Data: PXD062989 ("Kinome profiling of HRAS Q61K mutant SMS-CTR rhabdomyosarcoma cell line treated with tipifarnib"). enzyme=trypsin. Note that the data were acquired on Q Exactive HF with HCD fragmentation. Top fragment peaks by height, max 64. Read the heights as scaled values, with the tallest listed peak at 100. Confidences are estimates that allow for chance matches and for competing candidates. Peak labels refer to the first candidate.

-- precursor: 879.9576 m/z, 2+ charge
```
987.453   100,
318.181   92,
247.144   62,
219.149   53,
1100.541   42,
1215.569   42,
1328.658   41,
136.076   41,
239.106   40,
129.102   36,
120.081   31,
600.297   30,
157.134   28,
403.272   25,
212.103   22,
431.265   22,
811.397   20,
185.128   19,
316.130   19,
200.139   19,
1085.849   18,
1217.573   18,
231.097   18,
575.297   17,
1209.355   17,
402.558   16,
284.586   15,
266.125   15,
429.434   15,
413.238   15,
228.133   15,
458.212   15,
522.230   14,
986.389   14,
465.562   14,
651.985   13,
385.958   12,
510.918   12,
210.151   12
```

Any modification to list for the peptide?
None to report.

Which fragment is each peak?
y4 at 575.297; y8 at 987.453; y9 at 1100.541; y10 at 1215.569; y11 at 1328.658; b2 at 247.144; b3 at 318.181; b4 at 431.265; y1-H2O at 129.102; a2 at 219.149; a4 at 403.272; internal AI-CO at 157.134; internal AI at 185.128; internal HQ at 266.125; internal AILD at 413.238; imm. F at 120.081; imm. Y at 136.076

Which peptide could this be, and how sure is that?
FVAILDLPEGEHQYK (99%)

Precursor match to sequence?
From the calculated m/z, 879.9567, an error of +1.0 ppm follows.

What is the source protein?
5'-AMP-activated protein kinase subunit beta-1 (PRKAB1, Q9Y478), residues 112 to 126 (other genes whose proteins hold it: 1).